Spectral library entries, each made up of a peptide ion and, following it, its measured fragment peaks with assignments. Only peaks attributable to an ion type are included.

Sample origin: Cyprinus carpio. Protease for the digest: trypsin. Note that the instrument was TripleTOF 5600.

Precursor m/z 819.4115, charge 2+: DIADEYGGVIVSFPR
229.119=40 "b2"
272.173=62 "y2"
506.271=62 "y4"
605.338=60 "y5"
817.501=41 "y7"
931.518=100 "y9"
1094.617=82 "y10"
1223.640=40 "y11"
1338.648=40 "y12"
1409.682=40 "y13"
Match confidence: high, 99%

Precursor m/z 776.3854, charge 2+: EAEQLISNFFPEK
102.055=8 "a1"
129.102=8 "y1-H2O"
130.086=8 "y1-NH3"
183.079=8 "b2-H2O"
242.151=11 "int(QL)"
276.154=11 "y2"
312.121=16 "b3-H2O"
349.151=17 "int(SNF)"
373.210=100 "y3"
440.176=24 "b4-H2O"
520.282=24 "y4"
553.257=21 "b5-H2O"
602.825=8 "y10-H2O^2+"
667.334=11 "y5"
684.345=6 "b6"
781.392=21 "y6"
868.417=52 "y7"
981.507=65 "y8"
1094.582=32 "y9"
1222.642=8 "y10"
1351.689=8 "y11"
Match confidence: high, 99%